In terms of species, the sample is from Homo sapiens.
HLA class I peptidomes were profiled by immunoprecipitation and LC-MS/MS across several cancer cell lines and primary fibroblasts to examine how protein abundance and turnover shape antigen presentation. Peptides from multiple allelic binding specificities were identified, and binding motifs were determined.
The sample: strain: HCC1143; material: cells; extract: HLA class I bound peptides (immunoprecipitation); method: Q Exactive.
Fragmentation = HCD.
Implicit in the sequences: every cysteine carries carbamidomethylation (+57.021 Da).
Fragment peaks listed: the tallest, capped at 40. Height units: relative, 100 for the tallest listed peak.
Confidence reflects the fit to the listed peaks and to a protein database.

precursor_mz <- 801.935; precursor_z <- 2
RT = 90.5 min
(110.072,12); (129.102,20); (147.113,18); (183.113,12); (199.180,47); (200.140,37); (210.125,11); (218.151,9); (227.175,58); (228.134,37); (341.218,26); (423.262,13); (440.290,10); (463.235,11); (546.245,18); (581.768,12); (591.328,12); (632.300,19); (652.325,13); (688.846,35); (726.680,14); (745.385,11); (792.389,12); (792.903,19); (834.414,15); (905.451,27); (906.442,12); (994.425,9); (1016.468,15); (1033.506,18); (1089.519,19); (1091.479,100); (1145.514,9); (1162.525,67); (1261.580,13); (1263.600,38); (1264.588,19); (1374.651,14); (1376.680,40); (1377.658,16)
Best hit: IILTEQANEKMNAK [fairly high, 90%]
Mods: none
Matched intensity: 49%
Bond coverage: 11 of 13
Protein: Chromosome-associated kinesin KIF4A (KIF4A, O95239)
Organism: Homo sapiens
Neutral mass: 1601.855 Da
Order not fixed by the main ion series: N8-E9, M11-N12
Peak labels: 227.175 b2, 199.180 a2, 1376.680 y12, 1263.600 y11, 200.140 y2-H2O, 688.846 y12^2, 905.451 y8, 129.102 y1-H2O, 632.300 y11^2, 1033.506 y9, 147.113 y1, 834.414 y7, 1016.468 y9-NH3, 581.768 y10^2, 591.328 y5, 745.385 y13^2, 463.235 y4, 218.151 y2, 1145.514 y10-NH3